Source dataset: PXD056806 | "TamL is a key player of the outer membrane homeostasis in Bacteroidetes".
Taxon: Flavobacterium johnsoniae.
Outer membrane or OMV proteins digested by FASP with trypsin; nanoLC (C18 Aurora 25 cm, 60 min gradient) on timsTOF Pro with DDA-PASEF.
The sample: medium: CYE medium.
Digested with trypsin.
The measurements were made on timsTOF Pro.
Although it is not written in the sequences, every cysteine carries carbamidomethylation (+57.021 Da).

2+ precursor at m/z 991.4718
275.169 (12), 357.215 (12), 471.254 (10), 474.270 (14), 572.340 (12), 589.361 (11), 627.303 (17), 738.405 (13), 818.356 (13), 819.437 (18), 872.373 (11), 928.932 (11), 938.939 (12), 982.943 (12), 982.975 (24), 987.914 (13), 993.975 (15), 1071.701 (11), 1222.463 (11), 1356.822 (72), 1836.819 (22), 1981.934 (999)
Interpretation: KLDFIDSEEYMHQAQK
Confidence in the match: 90%
PTMs: none
Chemical formula: C87H132N22O29S
Backbone bonds with an ion: 4 of 15
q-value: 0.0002
Source protein: Adenylosuccinate synthetase (purA, A5FHR3)
Protein positions: 198-213
Protein's organism: Flavobacterium johnsoniae
Order not fixed by the main ion series: K1-D3, F4-S7, E8-H12, Q13-A14, Q15-K16
Peaks accounted for: {"275.169": "y2", "357.215": "b3", "474.270": "y4", "819.437": "b7", "982.943": "precursor-NH3++", "1836.819": "y15-NH3", "1981.934": "precursor"}